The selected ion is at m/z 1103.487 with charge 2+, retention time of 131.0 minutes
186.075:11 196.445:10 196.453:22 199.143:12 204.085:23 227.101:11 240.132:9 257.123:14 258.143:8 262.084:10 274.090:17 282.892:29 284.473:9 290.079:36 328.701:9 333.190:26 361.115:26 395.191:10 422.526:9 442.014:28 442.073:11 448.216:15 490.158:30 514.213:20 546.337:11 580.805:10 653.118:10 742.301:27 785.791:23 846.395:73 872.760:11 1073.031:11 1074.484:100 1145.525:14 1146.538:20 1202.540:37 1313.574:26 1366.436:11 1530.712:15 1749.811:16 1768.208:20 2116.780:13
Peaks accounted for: 1074.484 -> y(9), 846.395 -> y(7), 1202.540 -> y(11), 290.079 -> b(2), 490.158 -> b(4), 361.115 -> b(3), 333.190 -> y(2), 1313.574 -> y(12)-NH3, 514.213 -> int(PDSVD), 448.216 -> y(3), 1530.712 -> y(14), 1145.525 -> y(10), 257.123 -> int(QGA), 262.084 -> a(2)
Ranking:
#1 C(+57.02)EAEWSLQGAPMPDSVDWK: very strong
Mods: carbamidomethylation on C1
Chemical formula: C96H140N24O32S2
Neutral mass: 2204.959 Da

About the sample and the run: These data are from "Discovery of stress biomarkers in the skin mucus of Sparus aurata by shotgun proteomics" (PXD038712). Species: Sparus aurata. The sample: material: skin mucus; treatment: hypoxia. Proteins were cut into peptides with trypsin. Data acquired on Q Exactive.